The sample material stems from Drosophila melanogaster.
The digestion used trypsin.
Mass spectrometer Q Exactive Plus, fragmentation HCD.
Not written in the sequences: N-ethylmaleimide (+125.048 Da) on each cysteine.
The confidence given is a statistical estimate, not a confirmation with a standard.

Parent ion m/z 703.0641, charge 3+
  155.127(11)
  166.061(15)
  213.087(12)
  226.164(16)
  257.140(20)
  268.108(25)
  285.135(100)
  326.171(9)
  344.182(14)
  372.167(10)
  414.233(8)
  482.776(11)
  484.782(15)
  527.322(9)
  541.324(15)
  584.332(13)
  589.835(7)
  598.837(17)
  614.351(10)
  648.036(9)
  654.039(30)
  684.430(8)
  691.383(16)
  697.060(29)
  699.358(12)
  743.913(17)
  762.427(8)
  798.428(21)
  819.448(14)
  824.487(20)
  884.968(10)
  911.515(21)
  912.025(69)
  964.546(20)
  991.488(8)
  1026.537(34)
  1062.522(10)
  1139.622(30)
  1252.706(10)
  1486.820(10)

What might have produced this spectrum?
FHSLK[Label:13C(6)15N(2)]PHLLDIVDNMLAK[Label:13C(6)15N(2)] [almost certain]

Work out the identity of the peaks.
285.135 [b2], 912.025 [y16++], 1026.537 [y9], 654.039 [y17+++], 1139.622 [y10], 697.060 [parent-H2O+++], 798.428 [y7], 911.515 [y8], 257.140 [a2], 598.837 [b10++], 743.913 [y13++], 226.164 [y2], 541.324 [b9++], 484.782 [b8++], 819.448 [b14++], 584.332 [y5], 699.358 [y6], 155.127 [y1], 1252.706 [y11], 372.167 [b3], 884.968 [b15++], 1486.820 [y13], 762.427 [b13++], 589.835 [b10-H2O++]